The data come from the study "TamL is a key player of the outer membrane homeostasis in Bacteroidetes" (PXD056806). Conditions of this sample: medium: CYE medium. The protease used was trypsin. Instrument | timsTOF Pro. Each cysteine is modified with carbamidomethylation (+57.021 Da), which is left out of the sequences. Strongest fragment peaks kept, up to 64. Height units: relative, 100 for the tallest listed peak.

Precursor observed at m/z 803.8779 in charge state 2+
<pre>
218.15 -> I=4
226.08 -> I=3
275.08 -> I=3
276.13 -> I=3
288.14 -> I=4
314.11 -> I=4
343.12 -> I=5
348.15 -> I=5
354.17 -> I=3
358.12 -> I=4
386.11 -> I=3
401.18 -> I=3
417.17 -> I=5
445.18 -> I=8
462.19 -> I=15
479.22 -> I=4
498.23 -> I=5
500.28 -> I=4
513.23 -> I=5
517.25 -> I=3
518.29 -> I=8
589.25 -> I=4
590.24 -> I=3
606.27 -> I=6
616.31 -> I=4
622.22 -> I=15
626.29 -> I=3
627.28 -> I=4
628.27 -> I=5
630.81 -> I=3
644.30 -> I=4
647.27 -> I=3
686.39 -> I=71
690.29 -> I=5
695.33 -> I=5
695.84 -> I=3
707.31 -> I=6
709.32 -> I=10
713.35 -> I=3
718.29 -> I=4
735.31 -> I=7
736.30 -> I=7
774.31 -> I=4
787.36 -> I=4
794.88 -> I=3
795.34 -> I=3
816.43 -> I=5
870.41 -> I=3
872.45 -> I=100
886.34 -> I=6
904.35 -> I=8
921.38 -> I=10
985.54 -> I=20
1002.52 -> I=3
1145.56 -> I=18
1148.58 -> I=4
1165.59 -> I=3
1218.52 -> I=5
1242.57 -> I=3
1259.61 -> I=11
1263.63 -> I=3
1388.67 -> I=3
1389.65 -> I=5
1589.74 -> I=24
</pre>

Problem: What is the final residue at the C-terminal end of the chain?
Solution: Lysine, i.e. K.

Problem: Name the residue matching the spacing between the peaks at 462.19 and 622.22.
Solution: The gap amounts to 160.03; the matching residue is cysteine (C) with carbamidomethylation at residue mass 160.03.

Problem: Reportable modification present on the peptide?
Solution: None.

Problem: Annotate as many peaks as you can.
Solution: 872.45 y9; 686.39 y7; 985.54 y10; 1145.56 y11; 622.22 b5; 462.19 b4; 1259.61 y12; 921.38 b8; 518.29 y5; 445.18 b4-NH3; 904.35 b8-NH3; 735.31 b6; 707.31 a6; 348.15 b3; 218.15 y2; 718.29 b6-NH3; 500.28 y5-H2O; 794.88 precursor-H2O^2; 1388.67 y13; 1242.57 y12-NH3; 275.08 NC internal

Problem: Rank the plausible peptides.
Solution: FAENCIGEPAQTAAK
Confidence: very high

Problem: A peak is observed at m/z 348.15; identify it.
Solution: The peak at m/z 348.15 is assigned to b3, which represents the first 3 residues (FAE), charge 1+.